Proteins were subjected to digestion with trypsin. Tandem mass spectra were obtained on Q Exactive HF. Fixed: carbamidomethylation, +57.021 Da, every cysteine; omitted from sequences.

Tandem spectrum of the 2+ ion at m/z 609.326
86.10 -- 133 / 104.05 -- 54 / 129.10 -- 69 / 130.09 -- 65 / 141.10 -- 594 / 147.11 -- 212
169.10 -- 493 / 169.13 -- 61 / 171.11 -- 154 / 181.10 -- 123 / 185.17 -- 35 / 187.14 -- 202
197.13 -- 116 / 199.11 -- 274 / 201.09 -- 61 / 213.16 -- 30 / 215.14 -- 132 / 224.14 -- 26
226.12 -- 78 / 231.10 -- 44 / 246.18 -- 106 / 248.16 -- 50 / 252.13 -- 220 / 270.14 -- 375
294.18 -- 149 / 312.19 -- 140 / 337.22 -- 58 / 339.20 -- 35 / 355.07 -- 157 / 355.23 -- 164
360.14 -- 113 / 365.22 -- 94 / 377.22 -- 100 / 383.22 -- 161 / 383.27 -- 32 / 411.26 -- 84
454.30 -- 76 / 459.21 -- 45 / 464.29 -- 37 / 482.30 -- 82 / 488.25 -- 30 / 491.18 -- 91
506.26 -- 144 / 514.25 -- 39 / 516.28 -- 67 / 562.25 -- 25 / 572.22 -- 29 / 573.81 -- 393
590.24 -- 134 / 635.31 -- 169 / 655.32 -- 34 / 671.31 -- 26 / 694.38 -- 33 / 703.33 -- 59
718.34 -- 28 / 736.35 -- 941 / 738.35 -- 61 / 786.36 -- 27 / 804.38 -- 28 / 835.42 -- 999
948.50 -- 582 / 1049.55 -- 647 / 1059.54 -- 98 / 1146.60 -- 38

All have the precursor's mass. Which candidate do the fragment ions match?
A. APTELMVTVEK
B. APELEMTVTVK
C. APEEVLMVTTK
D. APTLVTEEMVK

Candidate D. Looking at matched b and y ions, we get 7 for A, 7 for B, 6 for C and 14 for D.

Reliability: 99%
Identified fragments: 86.10 (immonium L/I), 104.05 (immonium M), 129.10 (y1-H2O), 130.09 (y1-NH3), 141.10 (a2), 147.11 (y1), 169.10 (b2), 171.11 (internal-PT-CO), 181.10 (internal-PT-H2O), 185.17 (internal-LV-CO), 187.14 (internal-TL-CO), 197.13 (internal-TL-H2O), 199.11 (internal-PT), 213.16 (internal-LV), 215.14 (internal-TL), 231.10 (internal-TE), 246.18 (y2), 252.13 (b3-H2O), 270.14 (b3), 294.18 (internal-PTL-H2O), 312.19 (internal-PTL), 360.14 (internal-TEE), 365.22 (b4-H2O), 377.22 (y3), 411.26 (internal-PTLV), 454.30 (a5), 459.21 (internal-VTEE), 464.29 (b5-H2O), 482.30 (b5), 488.25 (y4-H2O), 491.18 (internal-TEEM), 506.26 (y4), 516.28 (y9-H2O++), 573.81 (y10++), 635.31 (y5), 694.38 (b7-H2O), 718.34 (y6-H2O), 736.35 (y6), 835.42 (y7), 948.50 (y8), 1049.55 (y9), 1146.60 (y10)